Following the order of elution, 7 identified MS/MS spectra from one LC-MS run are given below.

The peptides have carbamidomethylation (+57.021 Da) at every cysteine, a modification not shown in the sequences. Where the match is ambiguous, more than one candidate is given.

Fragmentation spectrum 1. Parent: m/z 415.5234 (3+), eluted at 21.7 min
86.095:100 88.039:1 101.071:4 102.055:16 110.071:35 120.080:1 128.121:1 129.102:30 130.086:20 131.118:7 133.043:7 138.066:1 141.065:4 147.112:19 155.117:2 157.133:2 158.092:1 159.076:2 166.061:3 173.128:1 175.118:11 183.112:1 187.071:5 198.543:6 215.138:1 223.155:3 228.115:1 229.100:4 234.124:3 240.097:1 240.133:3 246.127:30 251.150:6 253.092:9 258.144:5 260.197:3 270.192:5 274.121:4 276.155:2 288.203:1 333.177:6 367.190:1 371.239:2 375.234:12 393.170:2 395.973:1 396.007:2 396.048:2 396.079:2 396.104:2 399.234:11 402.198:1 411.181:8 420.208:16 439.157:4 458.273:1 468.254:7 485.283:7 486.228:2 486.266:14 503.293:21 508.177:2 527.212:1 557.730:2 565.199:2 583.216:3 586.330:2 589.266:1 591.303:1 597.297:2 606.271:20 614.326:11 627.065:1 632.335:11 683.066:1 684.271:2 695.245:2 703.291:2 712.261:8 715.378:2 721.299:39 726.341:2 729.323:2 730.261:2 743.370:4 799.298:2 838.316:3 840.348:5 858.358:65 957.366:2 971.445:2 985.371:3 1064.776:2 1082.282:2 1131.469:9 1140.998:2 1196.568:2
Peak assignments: 86.095 [imm L/I], 88.039 [imm D], 102.055 [imm E], 110.071 [imm H], 129.102 [y(1)-H2O], 130.086 [y(1)-NH3], 133.043 [imm C(cam)], 147.112 [y(1)], 159.076 [internal-GE-CO], 187.071 [internal-GE], 223.155 [internal-LH-CO], 246.127 [a(2)], 251.150 [internal-LH], 253.092 [internal-HD], 258.144 [y(2)-H2O], 274.121 [b(2)], 276.155 [y(2)], 333.177 [y(3)], 402.198 [y(4)-H2O], 411.181 [internal-CLH], 420.208 [y(4)], 439.157 [internal-HDGE], 486.228 [y(9)^2], 557.730 [y(10)-NH3^2], 606.271 [y(6)], 703.291 [y(7)-H2O], 721.299 [y(7)], 840.348 [y(8)-H2O], 858.358 [y(8)], 971.445 [y(9)], 1131.469 [y(10)]
Sequence: ICLHDGESGEK (99%)

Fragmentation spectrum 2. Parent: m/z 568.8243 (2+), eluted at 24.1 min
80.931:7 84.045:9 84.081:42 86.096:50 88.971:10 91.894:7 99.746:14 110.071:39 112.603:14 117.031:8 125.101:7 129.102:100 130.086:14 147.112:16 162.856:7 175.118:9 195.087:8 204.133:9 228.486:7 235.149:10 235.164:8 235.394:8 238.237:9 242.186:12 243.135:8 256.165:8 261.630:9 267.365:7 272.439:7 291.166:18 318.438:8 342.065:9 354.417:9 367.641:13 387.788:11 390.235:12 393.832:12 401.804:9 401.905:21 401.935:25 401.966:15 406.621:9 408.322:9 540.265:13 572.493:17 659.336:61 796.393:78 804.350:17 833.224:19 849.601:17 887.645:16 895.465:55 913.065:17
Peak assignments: 84.081 [imm K-NH3], 86.096 [imm L/I], 110.071 [imm H], 129.102 [y(1)-H2O], 130.086 [y(1)-NH3], 147.112 [y(1)], 204.133 [y(2)], 242.186 [b(2)], 291.166 [y(3)], 390.235 [y(4)], 659.336 [y(7)], 796.393 [y(8)], 895.465 [y(9)]
Sequence: LKVHGPDVSGK (99%)

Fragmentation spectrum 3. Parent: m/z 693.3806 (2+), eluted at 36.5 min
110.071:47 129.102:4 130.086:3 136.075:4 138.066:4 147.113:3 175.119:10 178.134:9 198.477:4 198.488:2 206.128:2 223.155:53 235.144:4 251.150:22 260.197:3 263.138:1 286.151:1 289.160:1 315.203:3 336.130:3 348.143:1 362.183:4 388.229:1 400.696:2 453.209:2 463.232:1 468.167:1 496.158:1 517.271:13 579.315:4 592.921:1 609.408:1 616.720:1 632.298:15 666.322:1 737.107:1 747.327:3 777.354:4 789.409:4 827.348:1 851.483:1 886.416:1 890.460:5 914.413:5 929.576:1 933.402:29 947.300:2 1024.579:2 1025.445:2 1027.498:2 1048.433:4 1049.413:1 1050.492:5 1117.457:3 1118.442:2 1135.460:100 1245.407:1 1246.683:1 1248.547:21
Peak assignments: 110.071 [imm H], 129.102 [y(1)-H2O], 130.086 [y(1)-NH3], 147.113 [y(1)], 260.197 [y(2)], 362.183 [b(3)], 463.232 [b(4)], 609.408 [y(5)], 777.354 [b(7)], 886.416 [a(8)], 914.413 [b(8)], 1024.579 [y(9)], 1027.498 [b(9)]
Sequence: (pyro)-QIHTAQDHIVIK (99%)
Likely interfering peptide: HISDWDDEVNR (2+), giving 175.119 [y(1)], 251.150 [b(2)], 289.160 [y(2)], 388.229 [y(3)], 453.209 [b(4)], 517.271 [y(4)], 632.298 [y(5)], 747.327 [y(6)], 933.402 [y(7)], 1048.433 [y(8)], 1135.460 [y(9)], 1248.547 [y(10)]

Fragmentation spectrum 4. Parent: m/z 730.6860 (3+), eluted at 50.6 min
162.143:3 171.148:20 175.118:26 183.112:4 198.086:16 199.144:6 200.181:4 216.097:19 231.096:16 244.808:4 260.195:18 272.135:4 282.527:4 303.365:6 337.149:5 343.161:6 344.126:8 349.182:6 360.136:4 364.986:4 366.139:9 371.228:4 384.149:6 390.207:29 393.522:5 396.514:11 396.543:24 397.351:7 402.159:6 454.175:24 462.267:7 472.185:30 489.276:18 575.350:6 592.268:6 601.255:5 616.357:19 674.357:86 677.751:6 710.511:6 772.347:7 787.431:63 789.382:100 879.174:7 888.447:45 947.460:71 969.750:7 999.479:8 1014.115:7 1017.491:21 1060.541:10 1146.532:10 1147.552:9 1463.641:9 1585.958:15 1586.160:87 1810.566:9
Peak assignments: 171.148 [a(2)], 175.118 [y(1)], 199.144 [b(2)], 272.135 [y(2)-NH3], 343.161 [internal-VEN], 360.136 [internal-TEE], 390.207 [y(3)], 489.276 [y(4)], 674.357 [y(6)], 772.347 [y(7)-NH3], 789.382 [y(7)], 888.447 [y(8)], 999.479 [y(9)-H2O], 1017.491 [y(9)], 1146.532 [y(10)]
Sequence: VVENGTETITEEVDGQVTNR (90%)
Likely interfering peptide: EANSLCPDLLSSR (2+), giving 349.182 [y(3)], 402.159 [b(4)], 462.267 [y(4)], 575.350 [y(5)], 787.431 [y(7)], 947.460 [y(8)], 1060.541 [y(9)]

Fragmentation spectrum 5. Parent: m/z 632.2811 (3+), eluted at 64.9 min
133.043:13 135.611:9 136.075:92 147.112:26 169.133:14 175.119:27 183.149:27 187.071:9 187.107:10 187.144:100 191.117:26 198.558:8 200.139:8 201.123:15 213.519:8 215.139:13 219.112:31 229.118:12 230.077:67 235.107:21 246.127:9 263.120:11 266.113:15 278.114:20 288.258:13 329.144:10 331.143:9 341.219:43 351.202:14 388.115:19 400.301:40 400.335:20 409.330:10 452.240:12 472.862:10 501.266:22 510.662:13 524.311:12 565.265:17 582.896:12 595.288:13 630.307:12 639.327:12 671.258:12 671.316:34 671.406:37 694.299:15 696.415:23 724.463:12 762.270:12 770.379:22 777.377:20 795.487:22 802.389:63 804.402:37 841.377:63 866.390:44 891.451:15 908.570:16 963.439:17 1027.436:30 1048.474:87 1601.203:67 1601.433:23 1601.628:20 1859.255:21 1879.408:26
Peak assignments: 133.043 [imm C(cam)], 136.075 [imm Y], 147.112 [y(1)], 191.117 [a(2)], 200.139 [y(2)-H2O], 201.123 [y(2)-NH3], 219.112 [b(2)], 501.266 [y(5)-CH4SO], 565.265 [y(5)], 595.288 [b(5)], 630.307 [y(6)-CH4SO], 694.299 [y(6)], 777.377 [y(7)-CH4SO], 841.377 [y(7)], 963.439 [y(9)-CH4SO], 1027.436 [y(9)]
Sequence: AFYNVCLGEFEEM(ox)AAK (90%)

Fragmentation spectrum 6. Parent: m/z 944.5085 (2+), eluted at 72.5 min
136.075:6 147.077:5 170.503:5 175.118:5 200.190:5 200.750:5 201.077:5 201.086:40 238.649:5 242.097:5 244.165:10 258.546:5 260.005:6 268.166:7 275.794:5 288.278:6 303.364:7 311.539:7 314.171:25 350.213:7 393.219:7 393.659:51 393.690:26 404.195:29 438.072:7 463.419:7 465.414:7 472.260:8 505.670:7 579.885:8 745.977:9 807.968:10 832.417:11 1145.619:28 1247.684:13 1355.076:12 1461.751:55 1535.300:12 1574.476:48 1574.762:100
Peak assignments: 201.086 [b(2)], 244.165 [y(2)], 314.171 [b(3)], 404.195 [y(3)], 832.417 [y(7)], 1145.619 [y(10)], 1461.751 [y(14)]
Sequence: EALLGGTTTIVDTIVCPK (90%)

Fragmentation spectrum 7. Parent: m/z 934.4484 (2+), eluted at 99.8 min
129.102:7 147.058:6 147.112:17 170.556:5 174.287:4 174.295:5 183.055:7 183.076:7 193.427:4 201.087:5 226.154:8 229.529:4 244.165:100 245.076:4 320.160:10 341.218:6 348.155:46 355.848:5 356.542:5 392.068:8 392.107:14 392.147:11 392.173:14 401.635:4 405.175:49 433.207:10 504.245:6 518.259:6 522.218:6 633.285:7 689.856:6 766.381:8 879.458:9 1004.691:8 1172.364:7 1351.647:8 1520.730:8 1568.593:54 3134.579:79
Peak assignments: 129.102 [y(1)-H2O], 147.112 [y(1)], 183.076 [b(2)-H2O], 201.087 [b(2)], 226.154 [y(2)-H2O], 244.165 [y(2)], 245.076 [internal-DE], 320.160 [a(3)], 348.155 [b(3)], 405.175 [b(4)], 433.207 [internal-FGLD], 518.259 [b(5)], 633.285 [b(6)], 1520.730 [y(14)]
Sequence: (ac)-SAFGLDLDELTSAFDPK (90%)

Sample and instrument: Source organism: Schistosoma mansoni. Experimental condition: material: esophageal fragment of adult worm; time: adult, 45 days after mouse infection. The enzyme used for digestion was trypsin. Instrument for these spectra: Q Exactive HF.